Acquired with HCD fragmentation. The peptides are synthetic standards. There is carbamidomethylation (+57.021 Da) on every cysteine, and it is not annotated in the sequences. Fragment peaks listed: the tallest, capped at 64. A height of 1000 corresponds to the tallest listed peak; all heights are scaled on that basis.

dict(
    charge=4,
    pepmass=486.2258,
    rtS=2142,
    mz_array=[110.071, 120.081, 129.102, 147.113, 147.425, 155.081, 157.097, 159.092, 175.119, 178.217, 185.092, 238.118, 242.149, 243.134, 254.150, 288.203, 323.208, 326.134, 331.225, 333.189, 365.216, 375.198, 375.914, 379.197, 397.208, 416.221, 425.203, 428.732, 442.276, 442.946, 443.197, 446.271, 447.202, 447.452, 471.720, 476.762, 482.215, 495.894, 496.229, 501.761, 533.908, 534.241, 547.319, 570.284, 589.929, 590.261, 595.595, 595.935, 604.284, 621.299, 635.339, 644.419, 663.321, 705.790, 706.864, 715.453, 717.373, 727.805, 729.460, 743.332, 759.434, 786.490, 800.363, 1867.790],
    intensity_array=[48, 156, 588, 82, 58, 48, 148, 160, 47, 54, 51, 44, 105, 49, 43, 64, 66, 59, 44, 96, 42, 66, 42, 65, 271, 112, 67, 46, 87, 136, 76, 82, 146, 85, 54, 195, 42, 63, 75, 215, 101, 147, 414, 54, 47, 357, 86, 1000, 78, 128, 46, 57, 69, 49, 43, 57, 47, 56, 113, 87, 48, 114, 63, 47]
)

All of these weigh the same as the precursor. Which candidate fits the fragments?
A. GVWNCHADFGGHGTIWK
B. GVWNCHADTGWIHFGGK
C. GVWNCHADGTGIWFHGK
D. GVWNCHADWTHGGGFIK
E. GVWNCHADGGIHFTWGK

Answer: A
Matched b and y ions per candidate: 12 for A, 9 for B, 10 for C, 9 for D and 9 for E.

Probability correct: 99%
Peak annotations: 595.935 [y15^3], 129.102 [a2], 547.319 [y4], 501.761 [y9^2], 159.092 [imm W], 120.081 [imm F], 157.097 [b2], 534.241 [y14^3+i], 447.202 [y15^4], 533.908 [y14^3], 333.189 [y2], 743.332 [y13^2], 447.452 [y15^4+i], 147.113 [y1], 446.271 [y3], 496.229 [y13^3+i], 663.321 [y12^2], 495.894 [y13^3], 800.363 [y14^2], 110.071 [imm H]